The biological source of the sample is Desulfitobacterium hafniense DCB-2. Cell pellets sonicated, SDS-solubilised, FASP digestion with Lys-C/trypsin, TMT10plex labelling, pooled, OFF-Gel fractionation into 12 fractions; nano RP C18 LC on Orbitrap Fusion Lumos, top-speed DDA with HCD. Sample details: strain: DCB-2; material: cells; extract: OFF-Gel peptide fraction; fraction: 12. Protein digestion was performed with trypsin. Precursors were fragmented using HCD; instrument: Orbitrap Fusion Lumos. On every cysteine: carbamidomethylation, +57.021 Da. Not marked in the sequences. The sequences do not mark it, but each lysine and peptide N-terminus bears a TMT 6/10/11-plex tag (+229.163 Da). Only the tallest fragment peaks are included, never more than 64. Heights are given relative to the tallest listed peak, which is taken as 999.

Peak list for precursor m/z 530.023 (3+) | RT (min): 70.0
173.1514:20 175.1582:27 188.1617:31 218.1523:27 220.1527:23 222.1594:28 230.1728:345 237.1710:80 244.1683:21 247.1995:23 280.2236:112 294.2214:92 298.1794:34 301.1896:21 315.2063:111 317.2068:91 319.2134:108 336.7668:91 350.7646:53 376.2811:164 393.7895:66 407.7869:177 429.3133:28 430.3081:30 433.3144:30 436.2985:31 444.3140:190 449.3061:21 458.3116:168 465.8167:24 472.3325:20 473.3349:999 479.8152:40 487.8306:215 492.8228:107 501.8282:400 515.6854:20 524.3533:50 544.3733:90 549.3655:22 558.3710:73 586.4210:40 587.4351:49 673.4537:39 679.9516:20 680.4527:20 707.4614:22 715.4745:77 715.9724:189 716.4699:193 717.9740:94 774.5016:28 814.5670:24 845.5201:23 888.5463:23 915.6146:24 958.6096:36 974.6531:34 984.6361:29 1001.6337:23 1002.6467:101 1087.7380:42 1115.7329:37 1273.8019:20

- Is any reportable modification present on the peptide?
  No, nothing to report.

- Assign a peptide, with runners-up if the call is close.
  KLNTSIPK [very strong]

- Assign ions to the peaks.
  376.2811 [y1+], 473.3349 [y2+], 237.1710 [y2++], 586.4210 [y3+], 673.4537 [y4+], 774.5016 [y5+], 888.5463 [y6+], 1001.6337 [y7+], 587.4351 [b1+], 294.2214 [b1++], 350.7646 [b2++], 814.5670 [b3+], 407.7869 [b3++], 915.6146 [b4+], 458.3116 [b4++], 1002.6467 [b5+], 501.8282 [b5++], 1115.7329 [b6+], 558.3710 [b6++], 449.3061 [b4-H2O++], 984.6361 [b5-H2O+], 492.8228 [b5-H2O++], 549.3655 [b6-H2O++], 974.6531 [a5+], 1087.7380 [a6+], 524.3533 [p-NH3+++], 298.1794 [int SIP], 230.1728 [cleaved tag]

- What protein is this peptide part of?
  L-lactate permease (Dhaf_3391, B8G2Q9), residues 612 to 619.

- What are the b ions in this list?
  b1, b2, b3, b4, b5 and b6.

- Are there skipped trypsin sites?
  1 left uncut: after K1.

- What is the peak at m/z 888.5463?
  m/z: 888.5463 | Ion: y6+ | Description: the last 6 residues (NTSIPK), charge 1+